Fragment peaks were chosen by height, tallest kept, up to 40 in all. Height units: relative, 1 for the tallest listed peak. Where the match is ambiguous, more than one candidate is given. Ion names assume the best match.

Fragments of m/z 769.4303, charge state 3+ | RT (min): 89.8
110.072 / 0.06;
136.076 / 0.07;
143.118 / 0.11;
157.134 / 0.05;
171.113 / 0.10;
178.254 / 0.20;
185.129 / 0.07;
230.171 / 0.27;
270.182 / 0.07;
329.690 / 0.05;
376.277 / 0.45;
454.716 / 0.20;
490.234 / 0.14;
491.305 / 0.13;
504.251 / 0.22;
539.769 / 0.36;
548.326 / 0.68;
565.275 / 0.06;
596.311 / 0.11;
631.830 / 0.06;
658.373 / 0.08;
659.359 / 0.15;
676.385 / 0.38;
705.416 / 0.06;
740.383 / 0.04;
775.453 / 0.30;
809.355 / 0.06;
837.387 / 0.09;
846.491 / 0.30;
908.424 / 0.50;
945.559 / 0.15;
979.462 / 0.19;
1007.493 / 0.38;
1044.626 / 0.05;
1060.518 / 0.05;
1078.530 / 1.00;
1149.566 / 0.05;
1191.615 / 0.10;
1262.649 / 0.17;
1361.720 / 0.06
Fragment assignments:
1078.53,b12
548.33,y3
908.42,b10
376.28,y1
676.39,y4
1007.49,b11
539.77,b12^2
846.49,y6
775.45,y5
230.17,cleaved tag
504.25,b11^2
454.72,b10^2
1262.65,b14
945.56,y7
659.36,y4-17
491.31,y2
596.31,b13^2
143.12,int AV-28
171.11,int AV
1191.62,b13
837.39,b9
658.37,y4-18
185.13,int AI
270.18,int AVV
565.28,b6
631.83,b14^2
110.07,H immonium
1361.72,b15
329.69,y4-18^2
157.13,int AI-28
1044.63,y8
1060.52,b12-18
Top hit: VDAAAHGTNAVAIAVVAVQGDK[TMT6plex]
Posterior probability: 0.99
Molecular formula: C97[13C]4H169N28[15N]O32
Bonds covered: 14 of 21
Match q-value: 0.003
Protein match: Uncharacterized protein (Dhaf_3720, B8FRH6)
Location: 41-62
Taxon: Desulfitobacterium hafniense
Measured neutral mass: 2305.269 Da

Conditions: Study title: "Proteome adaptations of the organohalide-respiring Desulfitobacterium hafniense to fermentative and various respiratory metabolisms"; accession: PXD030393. The sample originates from Desulfitobacterium hafniense DCB-2. Sample conditions: strain: DCB-2; material: cells; extract: OFF-Gel peptide fraction; fraction: 04. The enzyme used for digestion was trypsin. Spectra were acquired by HCD fragmentation; the instrument was Orbitrap Fusion Lumos.